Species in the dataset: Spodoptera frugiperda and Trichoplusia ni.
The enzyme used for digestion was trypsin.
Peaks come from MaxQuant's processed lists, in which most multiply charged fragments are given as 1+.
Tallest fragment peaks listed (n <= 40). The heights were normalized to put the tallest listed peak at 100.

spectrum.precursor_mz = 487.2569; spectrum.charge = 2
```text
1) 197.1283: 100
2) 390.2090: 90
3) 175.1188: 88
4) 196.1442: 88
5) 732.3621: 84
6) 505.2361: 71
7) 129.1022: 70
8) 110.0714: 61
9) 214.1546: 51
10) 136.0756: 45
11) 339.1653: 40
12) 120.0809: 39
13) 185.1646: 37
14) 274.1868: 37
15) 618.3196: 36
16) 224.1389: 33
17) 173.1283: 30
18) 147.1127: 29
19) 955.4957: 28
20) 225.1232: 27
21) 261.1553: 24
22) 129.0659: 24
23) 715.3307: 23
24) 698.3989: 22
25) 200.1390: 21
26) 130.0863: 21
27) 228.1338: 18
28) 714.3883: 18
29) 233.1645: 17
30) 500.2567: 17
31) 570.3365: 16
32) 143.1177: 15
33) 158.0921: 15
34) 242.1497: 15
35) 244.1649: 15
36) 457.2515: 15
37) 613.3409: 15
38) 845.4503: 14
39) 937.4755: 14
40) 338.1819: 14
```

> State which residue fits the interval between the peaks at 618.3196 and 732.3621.
Gap: 114.0425 | Match: asparagine (N) | Residue mass: 114.0429

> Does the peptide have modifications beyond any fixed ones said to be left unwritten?
The answer is no.

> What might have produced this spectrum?
QLNLDTNR (prob. 99%)

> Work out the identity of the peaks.
175.12: y1, 390.21: y3, 505.24: y4, 618.32: y5, 732.36: y6, 845.45: y7, 242.15: b2, 158.09: y1-NH3, 715.33: y6-NH3, 224.14: b2-H2O, 225.12: b2-NH3, 338.18: b3-H2O, 339.17: b3-NH3, 214.15: a2, 200.14: internal LN-CO, 228.13: internal LN

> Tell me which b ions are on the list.
b2.